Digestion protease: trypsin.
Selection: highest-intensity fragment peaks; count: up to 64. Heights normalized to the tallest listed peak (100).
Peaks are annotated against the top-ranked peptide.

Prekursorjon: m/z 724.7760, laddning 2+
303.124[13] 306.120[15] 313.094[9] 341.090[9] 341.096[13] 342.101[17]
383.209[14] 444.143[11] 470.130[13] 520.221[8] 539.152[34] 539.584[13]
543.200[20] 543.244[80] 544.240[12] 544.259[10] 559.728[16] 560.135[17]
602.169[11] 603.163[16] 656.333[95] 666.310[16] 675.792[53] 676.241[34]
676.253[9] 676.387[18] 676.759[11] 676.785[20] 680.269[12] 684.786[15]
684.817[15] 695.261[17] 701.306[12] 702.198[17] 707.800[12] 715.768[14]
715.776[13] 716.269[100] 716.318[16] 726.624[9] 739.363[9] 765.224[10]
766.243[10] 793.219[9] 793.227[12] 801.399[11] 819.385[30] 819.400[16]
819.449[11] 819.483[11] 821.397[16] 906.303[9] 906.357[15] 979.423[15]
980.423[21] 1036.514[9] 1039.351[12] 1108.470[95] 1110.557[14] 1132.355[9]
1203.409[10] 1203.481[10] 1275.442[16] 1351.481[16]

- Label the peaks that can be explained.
  m/z 383.21: y3
m/z 543.24: y4
m/z 656.33: y5
m/z 819.40: y6
m/z 979.42: y7
m/z 1108.47: y8
m/z 1351.48: y9
m/z 676.25: y9++
m/z 341.09: b2
m/z 470.13: b3
m/z 793.23: b5
m/z 906.30: b6
m/z 1203.41: b8
m/z 313.09: a2
m/z 675.79: prec-H3PO4++
m/z 715.78: prec-H2O++
m/z 716.27: prec-NH3++
m/z 676.76: y9++ iso1

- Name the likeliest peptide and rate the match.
  PY(+79.97)EC(+57.02)YIC(+57.02)HAR (confidence 99%)